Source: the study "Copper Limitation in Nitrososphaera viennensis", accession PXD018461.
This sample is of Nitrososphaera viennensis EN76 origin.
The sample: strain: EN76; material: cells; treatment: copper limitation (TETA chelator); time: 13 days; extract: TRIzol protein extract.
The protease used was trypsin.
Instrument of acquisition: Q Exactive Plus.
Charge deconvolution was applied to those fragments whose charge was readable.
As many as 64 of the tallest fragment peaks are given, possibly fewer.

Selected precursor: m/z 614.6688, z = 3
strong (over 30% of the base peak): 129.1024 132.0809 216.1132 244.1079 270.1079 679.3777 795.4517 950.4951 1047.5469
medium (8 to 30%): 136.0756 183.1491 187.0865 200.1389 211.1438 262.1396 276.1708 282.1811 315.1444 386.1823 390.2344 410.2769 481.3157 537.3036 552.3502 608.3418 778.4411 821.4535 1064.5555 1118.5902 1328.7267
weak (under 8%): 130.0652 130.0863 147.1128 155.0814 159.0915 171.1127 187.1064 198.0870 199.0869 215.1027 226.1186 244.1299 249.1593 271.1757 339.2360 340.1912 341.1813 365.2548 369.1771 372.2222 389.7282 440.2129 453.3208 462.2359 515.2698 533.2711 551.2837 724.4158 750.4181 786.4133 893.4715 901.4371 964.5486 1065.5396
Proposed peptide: GWAAKPLAPGDVAAFKDK
Estimated confidence: 99%
Modifications: none; Molecular formula: C86H132N22O23; Measured neutral mass: 1840.985 Da; Residues whose order the peaks leave open: G1-W2, P6-L7
Labelled peaks:
* 129.1024 = y1-H2O
* 130.0863 = y1-NH3
* 147.1128 = y1
* 155.0814 = int PG
* 159.0915 = Imm-W
* 171.1127 = int VA
* 183.1491 = int PL-CO
* 187.1064 = y3-NH3^2
* 200.1389 = int AK
* 211.1438 = int PL
* 215.1027 = int DV
* 216.1132 = a2
* 226.1186 = int APG
* 244.1079 = b2
* 244.1299 = y2-H2O
* 262.1396 = y2
* 270.1079 = int PGD
* 271.1757 = int AAK
* 276.1708 = int FK
* 282.1811 = int PLA
* 315.1444 = b3
* 340.1912 = y6^2
* 369.1771 = int PGDV
* 372.2222 = y3-H2O
* 386.1823 = b4
* 389.7282 = y7^2
* 390.2344 = y3
* 410.2769 = int AKPL
* 440.2129 = int PGDVA
* 462.2359 = int AFKD
* 515.2698 = y10-H2O^2
* 537.3036 = y4
* 551.2837 = y11-NH3^2
* 608.3418 = y5
* 679.3777 = y6
* 724.4158 = b7
* 778.4411 = y7
* 795.4517 = b8
* 893.4715 = y8
* 950.4951 = y9
* 1047.5469 = y10
* 1064.5555 = b11
* 1118.5902 = y11
* 1328.7267 = y13